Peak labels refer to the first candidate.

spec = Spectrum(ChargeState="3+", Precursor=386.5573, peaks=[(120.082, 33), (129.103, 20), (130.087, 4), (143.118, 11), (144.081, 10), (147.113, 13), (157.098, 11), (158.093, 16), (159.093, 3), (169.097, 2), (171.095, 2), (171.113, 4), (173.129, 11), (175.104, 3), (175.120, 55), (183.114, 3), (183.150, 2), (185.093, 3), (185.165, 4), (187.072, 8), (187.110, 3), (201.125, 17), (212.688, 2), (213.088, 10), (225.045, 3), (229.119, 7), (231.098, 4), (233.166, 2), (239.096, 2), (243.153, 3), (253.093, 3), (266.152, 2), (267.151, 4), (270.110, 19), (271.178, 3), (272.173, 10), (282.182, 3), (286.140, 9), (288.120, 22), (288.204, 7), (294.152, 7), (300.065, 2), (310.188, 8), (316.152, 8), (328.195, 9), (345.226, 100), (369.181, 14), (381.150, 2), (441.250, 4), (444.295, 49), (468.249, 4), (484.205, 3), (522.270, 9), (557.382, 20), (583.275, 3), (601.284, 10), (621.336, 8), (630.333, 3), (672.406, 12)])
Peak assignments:
mz,ion
175.120,y1
288.204,y2
345.226,y3
444.295,y4
557.382,y5
672.406,y6
157.098,b2
286.140,b3
601.284,b6
158.093,y1-NH3
271.178,y2-NH3
369.181,b4-H2O
468.249,b5-H2O
583.275,b6-H2O
129.103,a2
143.118,internal GL-CO
171.113,internal GL
173.129,internal TV-CO
183.114,internal TV-H2O
187.072,internal GE
201.125,internal TV
213.088,internal ET-H2O
229.119,internal DL
231.098,internal ET
270.110,internal GET-H2O
288.120,internal GET
316.152,internal TVD
Best hit: VGETVDLVGLR
Confidence: very high, 99%
Runners-up: n/a
Molecular formula: C50H88N14O17
Calculated monoisotopic mass: 1156.6452 Da
Precursor mass error: +4.2 ppm
Intensity explained: 72%
Measured neutral mass: 1156.650 Da
Residues whose order the peaks leave open: V1-G2, T4-V5

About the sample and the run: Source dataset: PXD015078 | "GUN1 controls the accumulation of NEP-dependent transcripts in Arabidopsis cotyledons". Organism: Arabidopsis thaliana. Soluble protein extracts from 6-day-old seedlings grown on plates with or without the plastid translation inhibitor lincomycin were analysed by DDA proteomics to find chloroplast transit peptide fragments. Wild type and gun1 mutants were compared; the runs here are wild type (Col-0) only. Enzymatic digestion was performed using trypsin. These spectra were measured on Q Exactive.